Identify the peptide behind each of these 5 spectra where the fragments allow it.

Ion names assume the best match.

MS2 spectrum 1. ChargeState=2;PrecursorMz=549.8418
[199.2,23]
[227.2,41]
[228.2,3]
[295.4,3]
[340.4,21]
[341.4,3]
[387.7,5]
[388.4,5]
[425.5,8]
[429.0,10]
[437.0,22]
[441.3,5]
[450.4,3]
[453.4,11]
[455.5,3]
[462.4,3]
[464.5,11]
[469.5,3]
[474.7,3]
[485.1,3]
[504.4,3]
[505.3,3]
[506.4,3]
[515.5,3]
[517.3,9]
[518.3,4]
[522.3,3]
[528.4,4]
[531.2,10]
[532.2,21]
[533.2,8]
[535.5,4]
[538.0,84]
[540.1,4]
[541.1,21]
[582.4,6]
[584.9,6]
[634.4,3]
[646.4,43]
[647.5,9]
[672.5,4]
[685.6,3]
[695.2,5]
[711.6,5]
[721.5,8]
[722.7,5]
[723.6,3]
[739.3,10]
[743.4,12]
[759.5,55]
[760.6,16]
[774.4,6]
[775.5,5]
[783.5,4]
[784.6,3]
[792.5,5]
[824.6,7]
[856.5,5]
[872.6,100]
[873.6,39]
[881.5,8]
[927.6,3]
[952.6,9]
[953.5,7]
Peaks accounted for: 517.3 y4+; 646.4 y5+; 759.5 y6+; 872.6 y7+; 437.0 y7++; 227.2 b2+; 340.4 b3+; 453.4 b4+; 582.4 b5+; 952.6 b8+; 199.2 a2+; 541.1 parent-H2O++; 518.3 y4+ isotope; 647.5 y5+ isotope; 760.6 y6+ isotope; 873.6 y7+ isotope; 953.5 b8+ isotope
Candidates:
- LLLLEQELK: leaning, 75%
- something unlisted: doubtful, 25%
Precursor neutral mass: 1097.669 Da

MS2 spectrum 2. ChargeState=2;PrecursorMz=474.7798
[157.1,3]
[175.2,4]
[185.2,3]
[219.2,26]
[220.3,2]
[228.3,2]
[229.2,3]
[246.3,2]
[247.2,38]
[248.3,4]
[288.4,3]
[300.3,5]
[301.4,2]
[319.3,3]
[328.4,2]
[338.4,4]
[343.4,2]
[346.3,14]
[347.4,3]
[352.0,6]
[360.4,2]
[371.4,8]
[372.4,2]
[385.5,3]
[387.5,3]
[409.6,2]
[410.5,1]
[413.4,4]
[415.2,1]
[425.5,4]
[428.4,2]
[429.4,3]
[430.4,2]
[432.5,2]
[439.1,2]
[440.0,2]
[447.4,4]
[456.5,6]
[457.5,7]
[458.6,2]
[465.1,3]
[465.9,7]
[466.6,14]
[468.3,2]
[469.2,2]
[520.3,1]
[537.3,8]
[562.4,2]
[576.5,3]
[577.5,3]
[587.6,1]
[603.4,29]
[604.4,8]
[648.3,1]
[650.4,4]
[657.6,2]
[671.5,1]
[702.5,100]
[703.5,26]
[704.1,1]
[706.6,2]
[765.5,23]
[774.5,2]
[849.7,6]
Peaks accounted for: 175.2 y1+; 288.4 y2+; 387.5 y3+; 603.4 y5+; 702.5 y6+; 849.7 y7+; 247.2 b2+; 346.3 b3+; 562.4 b5+; 774.5 b7+; 456.5 y4-H2O+; 229.2 b2-H2O+; 219.2 a2+; 466.6 parent-NH3++; 604.4 y5+ isotope; 703.5 y6+ isotope
Candidates:
- VFVESVLR: leaning, 80%
- something unlisted: doubtful, 20%
Precursor neutral mass: 947.545 Da

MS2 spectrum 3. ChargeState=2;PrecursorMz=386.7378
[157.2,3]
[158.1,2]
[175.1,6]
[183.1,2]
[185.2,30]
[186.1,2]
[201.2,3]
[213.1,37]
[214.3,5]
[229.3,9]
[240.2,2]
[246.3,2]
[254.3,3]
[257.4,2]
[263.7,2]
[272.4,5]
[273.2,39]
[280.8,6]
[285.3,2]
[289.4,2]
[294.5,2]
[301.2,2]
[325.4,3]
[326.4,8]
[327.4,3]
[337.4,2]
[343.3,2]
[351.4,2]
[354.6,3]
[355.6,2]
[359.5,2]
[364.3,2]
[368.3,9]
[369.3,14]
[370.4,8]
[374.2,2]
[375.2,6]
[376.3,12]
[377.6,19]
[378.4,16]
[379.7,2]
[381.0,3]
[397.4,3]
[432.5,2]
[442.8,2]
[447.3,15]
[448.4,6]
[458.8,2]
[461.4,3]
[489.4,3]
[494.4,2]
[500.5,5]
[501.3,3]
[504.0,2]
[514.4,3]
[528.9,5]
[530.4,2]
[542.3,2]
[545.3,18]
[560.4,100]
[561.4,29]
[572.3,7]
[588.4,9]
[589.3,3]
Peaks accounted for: 175.1 y1+; 376.3 y3+; 447.3 y4+; 560.4 y5+; 213.1 b2+; 326.4 b3+; 397.4 b4+; 157.2 y1-H2O+; 185.2 a2+; 369.3 a4+; 377.6 parent-H2O++; 448.4 y4+ isotope; 561.4 y5+ isotope
Candidates:
- VILASNR: fairly confident, 90%
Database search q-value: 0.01
Precursor neutral mass: 771.461 Da

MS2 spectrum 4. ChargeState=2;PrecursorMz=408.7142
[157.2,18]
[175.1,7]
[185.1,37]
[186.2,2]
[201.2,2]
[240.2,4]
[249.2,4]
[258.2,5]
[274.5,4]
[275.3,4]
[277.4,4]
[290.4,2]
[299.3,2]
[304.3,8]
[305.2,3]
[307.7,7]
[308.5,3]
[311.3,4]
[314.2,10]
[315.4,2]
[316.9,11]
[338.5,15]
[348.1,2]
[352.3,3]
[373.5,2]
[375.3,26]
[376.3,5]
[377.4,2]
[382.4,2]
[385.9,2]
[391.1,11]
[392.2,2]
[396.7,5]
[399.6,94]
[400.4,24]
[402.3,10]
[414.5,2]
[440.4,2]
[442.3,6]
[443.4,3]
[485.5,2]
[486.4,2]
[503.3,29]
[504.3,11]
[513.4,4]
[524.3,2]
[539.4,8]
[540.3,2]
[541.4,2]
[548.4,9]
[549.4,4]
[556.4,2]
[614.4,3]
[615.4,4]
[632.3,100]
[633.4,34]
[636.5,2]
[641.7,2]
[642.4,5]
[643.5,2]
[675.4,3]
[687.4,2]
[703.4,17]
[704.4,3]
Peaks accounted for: 175.1 y1+; 304.3 y2+; 375.3 y3+; 503.3 y4+; 632.3 y5+; 316.9 y5++; 703.4 y6+; 185.1 b2+; 314.2 b3+; 442.3 b4+; 513.4 b5+; 642.4 b6+; 486.4 y4-NH3+; 615.4 y5-NH3+; 157.2 a2+ or y1-H2O+; 399.6 parent-H2O++; 376.3 y3+ isotope; 504.3 y4+ isotope; 633.4 y5+ isotope; 643.5 b6+ isotope; 704.4 y6+ isotope
Candidates:
- LAEQAER: fairly confident, 85%
- something unlisted: doubtful, 15%
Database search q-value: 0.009
Precursor neutral mass: 815.414 Da

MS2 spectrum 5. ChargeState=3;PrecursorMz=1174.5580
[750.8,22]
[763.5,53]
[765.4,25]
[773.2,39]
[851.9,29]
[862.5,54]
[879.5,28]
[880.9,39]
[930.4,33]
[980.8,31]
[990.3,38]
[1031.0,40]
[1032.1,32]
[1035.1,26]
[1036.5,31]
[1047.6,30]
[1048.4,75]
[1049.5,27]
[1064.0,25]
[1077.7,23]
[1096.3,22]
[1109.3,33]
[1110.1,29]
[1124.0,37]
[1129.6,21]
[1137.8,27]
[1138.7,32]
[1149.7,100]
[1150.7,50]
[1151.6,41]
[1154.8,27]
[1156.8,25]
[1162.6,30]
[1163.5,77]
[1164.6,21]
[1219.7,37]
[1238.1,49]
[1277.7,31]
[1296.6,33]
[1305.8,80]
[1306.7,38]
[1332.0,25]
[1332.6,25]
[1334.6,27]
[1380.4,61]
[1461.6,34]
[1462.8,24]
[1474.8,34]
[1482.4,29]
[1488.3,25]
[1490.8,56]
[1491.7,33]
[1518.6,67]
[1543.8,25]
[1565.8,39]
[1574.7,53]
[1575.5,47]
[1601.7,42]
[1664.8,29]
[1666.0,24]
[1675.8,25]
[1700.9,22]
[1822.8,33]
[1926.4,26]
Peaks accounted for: 763.5 y7+; 862.5 y8+; 1031.0 y21++; 1162.6 b11+; 1219.7 b12+; 1332.6 b13+; 1461.6 b14+; 1109.3 b22++; 1137.8 b23++; 1664.8 b34-H2O++; 1047.6 y10+ or b10+; 1238.1 y25++ or b25++
Candidates:
- TAGHPEYGYADGIETTTGPLGQGVTNAVGM[Oxidation]AIAER via the M+1 peak: leaning, 75%
- something unlisted: doubtful, 25%
Precursor neutral mass: 3520.652 Da (M+1 peak)

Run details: The proteins underwent trypsin digestion. The fragment scans are low resolution (about ±0.5 m/z).